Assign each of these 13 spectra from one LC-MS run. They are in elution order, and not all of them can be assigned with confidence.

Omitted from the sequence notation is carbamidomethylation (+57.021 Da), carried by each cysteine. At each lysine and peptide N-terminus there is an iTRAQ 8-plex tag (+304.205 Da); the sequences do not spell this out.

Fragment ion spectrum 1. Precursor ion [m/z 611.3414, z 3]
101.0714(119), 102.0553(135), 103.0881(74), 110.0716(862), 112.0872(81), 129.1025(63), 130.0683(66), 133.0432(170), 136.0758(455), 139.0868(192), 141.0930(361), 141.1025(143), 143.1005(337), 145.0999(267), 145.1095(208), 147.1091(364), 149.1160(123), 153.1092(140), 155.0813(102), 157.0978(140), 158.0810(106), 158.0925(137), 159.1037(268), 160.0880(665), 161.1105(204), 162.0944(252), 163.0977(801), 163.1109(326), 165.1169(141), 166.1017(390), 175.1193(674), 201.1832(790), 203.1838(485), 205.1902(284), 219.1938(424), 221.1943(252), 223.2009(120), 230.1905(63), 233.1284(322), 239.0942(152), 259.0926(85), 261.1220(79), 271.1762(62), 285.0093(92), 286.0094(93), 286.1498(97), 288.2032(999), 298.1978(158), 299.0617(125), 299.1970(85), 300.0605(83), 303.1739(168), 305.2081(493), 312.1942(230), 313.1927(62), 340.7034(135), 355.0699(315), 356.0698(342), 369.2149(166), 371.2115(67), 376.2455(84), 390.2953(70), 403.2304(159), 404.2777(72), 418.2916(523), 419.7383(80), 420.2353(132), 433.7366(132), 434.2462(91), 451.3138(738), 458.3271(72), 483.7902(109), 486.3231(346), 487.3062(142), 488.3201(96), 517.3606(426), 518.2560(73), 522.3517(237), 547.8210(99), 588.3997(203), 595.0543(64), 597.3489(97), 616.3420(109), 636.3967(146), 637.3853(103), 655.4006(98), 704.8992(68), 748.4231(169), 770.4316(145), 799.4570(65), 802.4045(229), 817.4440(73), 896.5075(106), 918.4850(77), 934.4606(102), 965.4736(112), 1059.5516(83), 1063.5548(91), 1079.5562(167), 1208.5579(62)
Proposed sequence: IVACSTPYNAK
Assignment confidence: high
Molecular formula: C67[13C]14H134N20[15N]2O23S
Calculated mass: 1831.0123 Da
Assignments:
451.3138: y1
522.3517: y2
636.3967: y3
799.4570: y4
896.5075: y5
418.2916: b1
517.3606: b2
588.3997: b3
748.4231: b4
817.4440: b5-H2O
918.4850: b6-H2O
390.2953: a1
133.0432: immonium C(cam)
136.0758: immonium Y
305.2081: cleaved tag

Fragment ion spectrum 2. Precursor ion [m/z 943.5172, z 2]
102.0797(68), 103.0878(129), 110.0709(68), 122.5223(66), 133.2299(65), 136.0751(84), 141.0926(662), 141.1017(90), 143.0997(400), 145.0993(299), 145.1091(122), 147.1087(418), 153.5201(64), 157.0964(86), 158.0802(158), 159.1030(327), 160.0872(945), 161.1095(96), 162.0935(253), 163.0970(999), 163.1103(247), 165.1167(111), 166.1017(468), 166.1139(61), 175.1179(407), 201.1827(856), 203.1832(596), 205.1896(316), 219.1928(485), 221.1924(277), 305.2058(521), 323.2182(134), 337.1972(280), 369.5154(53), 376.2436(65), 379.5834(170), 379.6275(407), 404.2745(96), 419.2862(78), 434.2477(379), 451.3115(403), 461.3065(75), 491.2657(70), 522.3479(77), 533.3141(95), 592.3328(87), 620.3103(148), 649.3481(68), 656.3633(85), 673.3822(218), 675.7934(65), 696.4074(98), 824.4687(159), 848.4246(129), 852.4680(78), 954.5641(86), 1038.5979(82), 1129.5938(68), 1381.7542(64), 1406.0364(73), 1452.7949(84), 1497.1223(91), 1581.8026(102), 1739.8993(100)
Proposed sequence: EGELDTLGASSAK
Assignment confidence: fairly high
Molecular formula: C66[13C]14H136N20[15N]2O29
Calculated mass: 1885.0254 Da
Assignments:
451.3115: y1
522.3479: y2
696.4074: y4
824.4687: y6
1038.5979: y8
434.2477: b1
491.2657: b2
620.3103: b3
848.4246: b5
305.2058: cleaved tag

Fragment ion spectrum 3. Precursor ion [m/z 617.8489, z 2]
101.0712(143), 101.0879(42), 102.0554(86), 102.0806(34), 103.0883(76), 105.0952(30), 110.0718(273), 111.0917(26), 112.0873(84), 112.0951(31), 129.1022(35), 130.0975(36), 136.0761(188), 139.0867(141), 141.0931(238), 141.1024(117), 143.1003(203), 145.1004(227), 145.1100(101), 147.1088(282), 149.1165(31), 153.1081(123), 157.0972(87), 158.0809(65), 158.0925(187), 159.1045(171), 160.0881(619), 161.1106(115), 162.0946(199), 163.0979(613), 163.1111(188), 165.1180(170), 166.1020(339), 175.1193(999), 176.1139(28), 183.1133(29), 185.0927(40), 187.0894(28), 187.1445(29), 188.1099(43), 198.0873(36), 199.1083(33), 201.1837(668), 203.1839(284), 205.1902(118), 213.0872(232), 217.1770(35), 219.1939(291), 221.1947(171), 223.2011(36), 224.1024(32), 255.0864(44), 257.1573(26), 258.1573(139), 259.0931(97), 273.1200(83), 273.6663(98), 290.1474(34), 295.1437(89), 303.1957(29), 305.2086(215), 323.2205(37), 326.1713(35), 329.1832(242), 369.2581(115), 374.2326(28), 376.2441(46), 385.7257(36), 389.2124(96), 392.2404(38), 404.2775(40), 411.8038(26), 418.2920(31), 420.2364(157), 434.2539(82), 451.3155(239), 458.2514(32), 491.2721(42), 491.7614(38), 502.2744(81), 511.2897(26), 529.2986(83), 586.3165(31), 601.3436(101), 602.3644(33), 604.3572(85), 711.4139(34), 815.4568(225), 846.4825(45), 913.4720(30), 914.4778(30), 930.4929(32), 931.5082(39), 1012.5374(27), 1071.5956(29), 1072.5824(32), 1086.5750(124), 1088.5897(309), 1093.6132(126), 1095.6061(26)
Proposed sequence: DAILEVDR
Assignment confidence: medium
Assignments:
175.1193: y1
290.1474: y2
389.2124: y3
815.4568: y7
420.2364: b1
491.2721: b2
604.3572: b3
846.4825: b5
158.0925: y1-NH3
273.1200: y2-NH3
392.2404: a1
102.0554: immonium E
112.0873: immonium R-NH3
305.2086: cleaved tag

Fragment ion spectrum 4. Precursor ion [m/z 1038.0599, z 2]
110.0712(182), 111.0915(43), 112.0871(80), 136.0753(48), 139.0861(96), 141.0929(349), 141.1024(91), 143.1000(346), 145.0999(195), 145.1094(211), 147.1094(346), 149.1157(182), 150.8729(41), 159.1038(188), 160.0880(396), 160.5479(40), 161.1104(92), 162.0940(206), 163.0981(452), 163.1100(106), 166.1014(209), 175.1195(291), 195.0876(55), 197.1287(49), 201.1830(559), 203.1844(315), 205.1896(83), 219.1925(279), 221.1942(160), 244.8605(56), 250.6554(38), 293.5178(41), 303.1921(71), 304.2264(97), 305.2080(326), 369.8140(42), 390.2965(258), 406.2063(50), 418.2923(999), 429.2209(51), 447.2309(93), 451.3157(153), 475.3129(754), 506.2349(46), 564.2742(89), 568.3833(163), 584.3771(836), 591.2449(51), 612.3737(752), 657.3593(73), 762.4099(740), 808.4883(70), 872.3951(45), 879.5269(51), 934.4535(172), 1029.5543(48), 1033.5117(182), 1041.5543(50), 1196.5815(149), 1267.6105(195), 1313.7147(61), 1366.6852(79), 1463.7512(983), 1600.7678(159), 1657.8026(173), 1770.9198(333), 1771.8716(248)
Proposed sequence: LGHPVAYVGDVVGTGSSR
Assignment confidence: high
Molecular formula: C84[13C]7H147N26[15N]O28
Calculated mass: 2074.1114 Da
Assignments:
175.1195: y1
406.2063: y4
564.2742: y6
762.4099: y8
934.4535: y10
1033.5117: y11
1196.5815: y12
1267.6105: y13
1366.6852: y14
1463.7512: y15
1600.7678: y16
1657.8026: y17
418.2923: b1
475.3129: b2
612.3737: b3
808.4883: b5
879.5269: b6
1313.7147: b10
657.3593: b10^2
390.2965: a1
584.3771: a3
1029.5543: parent-NH3^2
195.0876: internal GH
197.1287: internal PV
110.0712: immonium H
112.0871: immonium R-NH3
136.0753: immonium Y
305.2080: cleaved tag

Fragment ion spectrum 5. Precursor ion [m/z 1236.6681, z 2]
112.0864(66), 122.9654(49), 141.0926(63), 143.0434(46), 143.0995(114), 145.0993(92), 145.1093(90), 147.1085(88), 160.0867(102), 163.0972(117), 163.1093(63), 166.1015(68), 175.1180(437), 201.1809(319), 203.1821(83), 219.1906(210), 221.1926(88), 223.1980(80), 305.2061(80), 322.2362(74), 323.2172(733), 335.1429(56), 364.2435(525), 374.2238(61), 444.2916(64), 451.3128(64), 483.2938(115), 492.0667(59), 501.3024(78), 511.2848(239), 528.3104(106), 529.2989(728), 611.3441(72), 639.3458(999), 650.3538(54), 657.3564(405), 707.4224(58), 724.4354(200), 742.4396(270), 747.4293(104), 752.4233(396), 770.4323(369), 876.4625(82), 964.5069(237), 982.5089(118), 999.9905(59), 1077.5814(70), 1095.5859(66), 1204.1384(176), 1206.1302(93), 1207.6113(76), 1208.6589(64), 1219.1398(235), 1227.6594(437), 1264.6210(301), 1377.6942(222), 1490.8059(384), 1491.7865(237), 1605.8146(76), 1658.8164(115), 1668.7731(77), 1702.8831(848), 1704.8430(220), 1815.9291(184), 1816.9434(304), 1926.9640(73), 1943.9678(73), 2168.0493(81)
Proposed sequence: SHQLPDIIGTTEETTTGIVR
Assignment confidence: high
Molecular formula: C99[13C]7H178N29[15N]O37
Calculated mass: 2471.3174 Da
Assignments:
175.1180: y1
444.2916: y4
747.4293: y7
876.4625: y8
1207.6113: y11
1264.6210: y12
1377.6942: y13
1490.8059: y14
1605.8146: y15
1702.8831: y16
1815.9291: y17
529.2989: b2
657.3564: b3
770.4323: b4
982.5089: b6
1095.5859: b7
964.5069: b15^2
528.3104: y5-NH3
1926.9640: y18-NH3
511.2848: b2-H2O
639.3458: b3-H2O
752.4233: b4-H2O
1077.5814: b7-H2O
364.2435: a1
501.3024: a2
742.4396: a4
1227.6594: parent-H2O^2
112.0864: immonium R-NH3
1816.9434: y17+i

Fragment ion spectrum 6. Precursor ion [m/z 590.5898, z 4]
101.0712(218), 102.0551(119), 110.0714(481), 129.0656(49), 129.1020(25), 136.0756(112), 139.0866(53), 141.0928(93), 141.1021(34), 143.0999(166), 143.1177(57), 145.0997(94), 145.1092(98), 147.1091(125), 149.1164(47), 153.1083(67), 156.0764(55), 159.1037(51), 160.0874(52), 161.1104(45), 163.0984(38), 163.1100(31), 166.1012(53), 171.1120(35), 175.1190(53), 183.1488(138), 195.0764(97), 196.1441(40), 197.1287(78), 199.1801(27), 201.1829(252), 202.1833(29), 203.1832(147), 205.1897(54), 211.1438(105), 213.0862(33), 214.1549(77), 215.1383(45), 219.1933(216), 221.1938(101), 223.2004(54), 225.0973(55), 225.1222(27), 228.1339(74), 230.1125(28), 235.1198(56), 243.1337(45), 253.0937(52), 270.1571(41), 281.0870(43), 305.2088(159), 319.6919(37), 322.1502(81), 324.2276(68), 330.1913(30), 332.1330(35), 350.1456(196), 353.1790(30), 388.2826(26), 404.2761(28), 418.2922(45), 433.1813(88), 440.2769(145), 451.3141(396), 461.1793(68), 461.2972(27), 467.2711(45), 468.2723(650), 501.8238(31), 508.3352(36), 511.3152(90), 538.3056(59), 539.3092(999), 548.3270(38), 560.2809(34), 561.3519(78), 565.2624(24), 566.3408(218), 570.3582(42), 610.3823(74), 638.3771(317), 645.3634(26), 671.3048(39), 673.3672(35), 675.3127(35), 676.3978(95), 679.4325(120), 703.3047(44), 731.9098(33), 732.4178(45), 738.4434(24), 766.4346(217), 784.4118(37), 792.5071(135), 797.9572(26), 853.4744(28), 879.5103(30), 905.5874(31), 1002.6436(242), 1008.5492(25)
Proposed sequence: YAVQIEPDHPILIDK
Assignment confidence: high
Molecular formula: C95[13C]14H175N25[15N]2O30
Calculated mass: 2358.3409 Da
Assignments:
451.3141: y1
566.3408: y2
792.5071: y4
905.5874: y5
1002.6436: y6
501.8238: y6^2
570.3582: y7^2
676.3978: y9^2
468.2723: b1
539.3092: b2
638.3771: b3
766.4346: b4
879.5103: b5
1008.5492: b6
784.4118: b11^2
548.3270: y2-H2O
561.3519: y7-H2O^2
731.9098: y10-H2O^2
440.2769: a1
511.3152: a2
610.3823: a3
738.4434: a4
143.1177: internal AV-CO
171.1120: internal AV
183.1488: internal PI-CO
211.1438: internal PI
213.0862: internal PD
215.1383: internal IE-CO
225.0973: internal DH-CO
225.1222: internal IE-H2O
228.1339: internal VQ
243.1337: internal IE
253.0937: internal DH
324.2276: internal PIL
350.1456: internal PDH
560.2809: internal PDHPI
101.0712: immonium Q
102.0551: immonium E
110.0714: immonium H
136.0756: immonium Y
305.2088: cleaved tag
732.4178: y10-H2O^2+i

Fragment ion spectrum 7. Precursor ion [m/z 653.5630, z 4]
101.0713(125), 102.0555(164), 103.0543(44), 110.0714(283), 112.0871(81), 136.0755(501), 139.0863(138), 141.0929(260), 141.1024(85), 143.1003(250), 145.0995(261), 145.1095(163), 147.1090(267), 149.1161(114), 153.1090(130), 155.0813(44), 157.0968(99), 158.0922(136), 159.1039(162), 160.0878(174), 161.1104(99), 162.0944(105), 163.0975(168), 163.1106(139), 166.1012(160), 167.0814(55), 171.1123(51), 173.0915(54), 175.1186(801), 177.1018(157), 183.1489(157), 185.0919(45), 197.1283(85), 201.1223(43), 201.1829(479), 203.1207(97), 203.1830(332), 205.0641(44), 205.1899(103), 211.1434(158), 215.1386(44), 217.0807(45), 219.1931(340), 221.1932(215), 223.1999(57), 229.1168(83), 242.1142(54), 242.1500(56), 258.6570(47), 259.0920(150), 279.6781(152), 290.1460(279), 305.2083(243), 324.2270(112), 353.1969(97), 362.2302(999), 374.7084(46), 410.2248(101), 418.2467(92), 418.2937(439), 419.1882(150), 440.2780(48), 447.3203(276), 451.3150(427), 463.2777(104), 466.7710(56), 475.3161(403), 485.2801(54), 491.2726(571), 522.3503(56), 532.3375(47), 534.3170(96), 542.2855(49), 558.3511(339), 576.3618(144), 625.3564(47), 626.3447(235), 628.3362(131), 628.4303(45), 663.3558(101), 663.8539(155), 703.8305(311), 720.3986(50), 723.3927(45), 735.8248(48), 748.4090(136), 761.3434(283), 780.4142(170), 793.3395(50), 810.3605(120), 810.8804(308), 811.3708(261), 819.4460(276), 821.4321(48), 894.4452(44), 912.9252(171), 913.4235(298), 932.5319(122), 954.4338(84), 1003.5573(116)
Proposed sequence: GITM[+15.9949]GFVDLM[+15.9949]REDYVEEDR
Assignment confidence: high
Molecular formula: C104[13C]7H175N28[15N]O39S2
Calculated mass: 2610.2249 Da
Assignments:
175.1186: y1
290.1460: y2
419.1882: y3
810.3605: y6
735.8248: y11^2
793.3395: y12^2
362.2302: b1
475.3161: b2
576.3618: b3
723.3927: b4
780.4142: b5
158.0922: y1-NH3
703.8305: y11-CH4SO^2
761.3434: y12-CH4SO^2
558.3511: b3-H2O
447.3203: a2
102.0555: immonium E
112.0871: immonium R-NH3
136.0755: immonium Y
305.2083: cleaved tag

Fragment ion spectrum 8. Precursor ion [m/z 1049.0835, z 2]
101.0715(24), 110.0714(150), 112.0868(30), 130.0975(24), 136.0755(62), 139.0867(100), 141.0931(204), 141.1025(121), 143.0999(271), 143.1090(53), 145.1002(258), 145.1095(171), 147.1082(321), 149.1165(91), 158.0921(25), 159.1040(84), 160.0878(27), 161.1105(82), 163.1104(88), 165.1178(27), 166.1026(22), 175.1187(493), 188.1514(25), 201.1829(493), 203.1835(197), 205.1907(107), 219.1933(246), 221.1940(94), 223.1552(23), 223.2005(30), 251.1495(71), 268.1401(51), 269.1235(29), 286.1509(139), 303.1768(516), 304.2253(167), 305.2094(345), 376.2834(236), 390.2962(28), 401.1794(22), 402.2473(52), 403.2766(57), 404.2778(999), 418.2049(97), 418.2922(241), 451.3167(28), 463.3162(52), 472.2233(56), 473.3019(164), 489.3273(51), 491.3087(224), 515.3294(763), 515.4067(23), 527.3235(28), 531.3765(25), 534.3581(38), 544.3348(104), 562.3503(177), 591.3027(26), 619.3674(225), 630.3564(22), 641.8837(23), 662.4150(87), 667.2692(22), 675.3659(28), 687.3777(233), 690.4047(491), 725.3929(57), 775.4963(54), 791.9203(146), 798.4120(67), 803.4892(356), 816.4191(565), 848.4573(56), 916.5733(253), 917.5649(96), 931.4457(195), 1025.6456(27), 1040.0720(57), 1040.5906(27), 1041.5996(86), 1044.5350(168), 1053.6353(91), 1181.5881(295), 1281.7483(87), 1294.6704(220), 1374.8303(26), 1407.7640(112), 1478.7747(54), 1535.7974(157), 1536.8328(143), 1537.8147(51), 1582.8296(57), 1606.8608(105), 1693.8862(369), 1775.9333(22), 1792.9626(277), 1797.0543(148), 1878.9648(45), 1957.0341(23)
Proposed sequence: VSAGAILHIDEGDLVQR
Assignment confidence: high
Molecular formula: C84[13C]7H153N26[15N]O29
Calculated mass: 2096.1533 Da
Assignments:
175.1187: y1
303.1768: y2
402.2473: y3
515.3294: y4
630.3564: y5
687.3777: y6
816.4191: y7
931.4457: y8
1044.5350: y9
1181.5881: y10
591.3027: y10^2
1294.6704: y11
1407.7640: y12
1478.7747: y13
1535.7974: y14
1606.8608: y15
1693.8862: y16
404.2778: b1
491.3087: b2
562.3503: b3
619.3674: b4
690.4047: b5
803.4892: b6
916.5733: b7
1053.6353: b8
527.3235: b8^2
1281.7483: b10
1582.8296: b13
791.9203: b13^2
848.4573: b14^2
158.0921: y1-NH3
286.1509: y2-NH3
798.4120: y7-H2O
473.3019: b2-H2O
544.3348: b3-H2O
725.3929: b12-H2O^2
376.2834: a1
463.3162: a2
534.3581: a3
662.4150: a5
775.4963: a6
1025.6456: a8
1040.0720: parent-H2O^2
223.1552: internal LH-CO
251.1495: internal LH
101.0715: immonium Q
110.0714: immonium H
112.0868: immonium R-NH3
305.2094: cleaved tag

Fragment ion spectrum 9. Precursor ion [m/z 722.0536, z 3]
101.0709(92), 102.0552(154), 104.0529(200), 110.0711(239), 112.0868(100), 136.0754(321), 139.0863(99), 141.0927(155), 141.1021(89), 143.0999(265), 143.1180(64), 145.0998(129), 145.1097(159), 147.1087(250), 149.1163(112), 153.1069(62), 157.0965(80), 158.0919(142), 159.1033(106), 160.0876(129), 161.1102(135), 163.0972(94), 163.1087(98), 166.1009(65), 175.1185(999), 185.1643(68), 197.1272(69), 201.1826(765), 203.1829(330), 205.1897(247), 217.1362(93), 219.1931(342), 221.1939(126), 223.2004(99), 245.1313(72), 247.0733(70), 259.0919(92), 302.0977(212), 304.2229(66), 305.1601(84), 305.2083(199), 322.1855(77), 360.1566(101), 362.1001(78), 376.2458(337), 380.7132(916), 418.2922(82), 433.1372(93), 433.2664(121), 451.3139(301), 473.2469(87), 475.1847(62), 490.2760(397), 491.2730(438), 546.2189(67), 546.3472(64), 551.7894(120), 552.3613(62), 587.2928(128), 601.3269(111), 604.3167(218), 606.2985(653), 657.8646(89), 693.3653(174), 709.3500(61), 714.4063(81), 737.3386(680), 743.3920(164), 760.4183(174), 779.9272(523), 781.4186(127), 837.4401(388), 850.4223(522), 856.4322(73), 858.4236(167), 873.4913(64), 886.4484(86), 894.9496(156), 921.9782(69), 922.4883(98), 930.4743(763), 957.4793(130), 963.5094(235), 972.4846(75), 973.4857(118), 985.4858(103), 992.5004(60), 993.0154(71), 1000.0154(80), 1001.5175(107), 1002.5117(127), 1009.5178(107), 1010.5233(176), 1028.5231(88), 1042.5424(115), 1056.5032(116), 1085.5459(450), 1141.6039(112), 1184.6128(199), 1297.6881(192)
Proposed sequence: ADDMILVGAVDRNPAFR
Assignment confidence: high
Molecular formula: C87[13C]7H154N27[15N]O28S
Calculated mass: 2163.1413 Da
Assignments:
175.1185: y1
322.1855: y2
490.2760: y4
604.3167: y5
760.4183: y6
380.7132: y6^2
551.7894: y10^2
601.3269: y11^2
657.8646: y12^2
714.4063: y13^2
779.9272: y14^2
837.4401: y15^2
894.9496: y16^2
376.2458: b1
491.2730: b2
606.2985: b3
737.3386: b4
850.4223: b5
963.5094: b6
921.9782: b15^2
158.0919: y1-NH3
305.1601: y2-NH3
473.2469: y4-NH3
587.2928: y5-NH3
743.3920: y6-NH3
858.4236: y7-NH3
957.4793: y8-NH3
1028.5231: y9-NH3
1085.5459: y10-NH3
1184.6128: y11-NH3
1297.6881: y12-NH3
886.4484: y16-NH3^2
709.3500: a4
157.0965: internal VG
217.1362: internal MI-CO
245.1313: internal MI
247.0733: internal DM
360.1566: internal DMI
362.1001: internal DDM
475.1847: internal DDMI
104.0529: immonium M
112.0868: immonium R-NH3

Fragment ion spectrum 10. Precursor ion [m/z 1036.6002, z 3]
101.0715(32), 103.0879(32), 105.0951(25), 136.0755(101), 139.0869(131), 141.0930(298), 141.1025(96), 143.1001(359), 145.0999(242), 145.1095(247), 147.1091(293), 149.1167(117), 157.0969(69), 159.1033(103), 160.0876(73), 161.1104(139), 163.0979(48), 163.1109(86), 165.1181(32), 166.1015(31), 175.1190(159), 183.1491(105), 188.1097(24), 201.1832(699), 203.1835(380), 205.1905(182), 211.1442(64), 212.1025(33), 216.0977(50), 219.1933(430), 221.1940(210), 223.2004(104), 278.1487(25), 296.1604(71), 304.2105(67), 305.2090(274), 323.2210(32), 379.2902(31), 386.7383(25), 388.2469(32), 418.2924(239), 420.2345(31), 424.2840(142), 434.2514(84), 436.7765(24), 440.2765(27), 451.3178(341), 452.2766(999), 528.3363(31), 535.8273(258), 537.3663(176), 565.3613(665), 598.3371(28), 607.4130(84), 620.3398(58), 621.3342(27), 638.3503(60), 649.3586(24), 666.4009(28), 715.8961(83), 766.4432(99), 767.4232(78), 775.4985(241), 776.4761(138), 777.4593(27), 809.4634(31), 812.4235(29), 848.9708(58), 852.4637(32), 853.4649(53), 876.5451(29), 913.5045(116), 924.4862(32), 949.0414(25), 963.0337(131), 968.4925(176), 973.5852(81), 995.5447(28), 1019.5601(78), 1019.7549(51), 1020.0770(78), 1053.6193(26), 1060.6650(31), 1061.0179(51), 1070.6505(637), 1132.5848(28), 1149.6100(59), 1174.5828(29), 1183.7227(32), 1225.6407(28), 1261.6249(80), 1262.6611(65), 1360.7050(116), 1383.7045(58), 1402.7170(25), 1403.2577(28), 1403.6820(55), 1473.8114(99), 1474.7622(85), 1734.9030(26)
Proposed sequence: FIPNPFEKDEVIPPTPLNK
Assignment confidence: high
Molecular formula: C125[13C]21H231N32[15N]3O38
Calculated mass: 3106.7835 Da
Assignments:
451.3178: y1
775.4985: y4
388.2469: y4^2
876.5451: y5
973.5852: y6
1070.6505: y7
535.8273: y7^2
1183.7227: y8
452.2766: b1
565.3613: b2
776.4761: b4
1149.6100: b7
848.9708: b9^2
913.5045: b10^2
963.0337: b11^2
1019.5601: b12^2
1053.6193: y7-NH3
1132.5848: b7-NH3
424.2840: a1
537.3663: a2
278.1487: internal PPT-H2O
296.1604: internal PPT
620.3398: internal PPTPLN
305.2090: cleaved tag

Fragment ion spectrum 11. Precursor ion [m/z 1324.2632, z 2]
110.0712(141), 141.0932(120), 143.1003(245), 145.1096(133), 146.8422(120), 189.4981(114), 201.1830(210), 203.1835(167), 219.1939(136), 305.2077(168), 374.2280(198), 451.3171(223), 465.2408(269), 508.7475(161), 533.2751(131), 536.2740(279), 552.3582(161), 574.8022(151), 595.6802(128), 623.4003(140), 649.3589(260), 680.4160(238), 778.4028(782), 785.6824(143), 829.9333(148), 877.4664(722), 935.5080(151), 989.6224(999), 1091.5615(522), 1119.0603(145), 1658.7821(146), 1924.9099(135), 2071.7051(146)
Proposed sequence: CALEVVDGLFLHPLVGATK
Assignment confidence: high
Molecular formula: C107[13C]14H199N29[15N]2O32S
Calculated mass: 2646.5029 Da
Assignments:
451.3171: y1
552.3582: y2
623.4003: y3
680.4160: y4
989.6224: y7
465.2408: b1
536.2740: b2
649.3589: b3
778.4028: b4
877.4664: b5
1091.5615: b7
829.9333: b12^2
110.0712: immonium H
305.2077: cleaved tag

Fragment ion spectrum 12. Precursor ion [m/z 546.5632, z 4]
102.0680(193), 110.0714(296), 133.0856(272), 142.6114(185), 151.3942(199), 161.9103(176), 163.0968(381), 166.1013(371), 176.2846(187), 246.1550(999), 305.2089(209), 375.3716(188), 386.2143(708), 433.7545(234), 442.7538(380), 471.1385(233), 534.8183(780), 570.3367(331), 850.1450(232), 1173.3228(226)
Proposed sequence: TVEHLLAALTALGVEDAR
Assignment confidence: fairly high
Molecular formula: C89[13C]7H163N26[15N]O30
Calculated mass: 2182.2264 Da
Assignments:
246.1550: y2
386.2143: b4^2
442.7538: b5^2
534.8183: b7^2
570.3367: b8^2
433.7545: b5-H2O^2
110.0714: immonium H
305.2089: cleaved tag

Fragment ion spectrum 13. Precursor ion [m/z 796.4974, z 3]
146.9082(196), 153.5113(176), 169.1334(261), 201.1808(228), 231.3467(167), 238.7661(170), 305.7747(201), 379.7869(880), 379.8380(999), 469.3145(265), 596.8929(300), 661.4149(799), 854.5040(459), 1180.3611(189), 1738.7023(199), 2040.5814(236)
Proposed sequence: KISAIAELVPVLEAVAR
Assignment confidence: fairly high
Molecular formula: C95[13C]14H191N27[15N]2O29
Calculated mass: 2386.4773 Da
Assignments:
854.5040: y8
469.3145: b3^2
596.8929: b6^2
661.4149: b7^2

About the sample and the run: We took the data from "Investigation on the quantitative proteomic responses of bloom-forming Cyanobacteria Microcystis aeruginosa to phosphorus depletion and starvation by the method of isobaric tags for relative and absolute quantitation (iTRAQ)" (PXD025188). The biological source of the sample is Microcystis aeruginosa. The sample: strain: FACHB-905; material: cells; medium: BG-11 with varied phosphorus; time: 7 days; mixed conditions: phosphorus 5.4 mg/L (2 replicates), 0.054 mg/L (3 replicates), 0 mg/L (3 replicates); fraction: SCX fraction 10. Digestion protease: trypsin. Peptides were fragmented with HCD and the spectra were recorded on Q Exactive HF.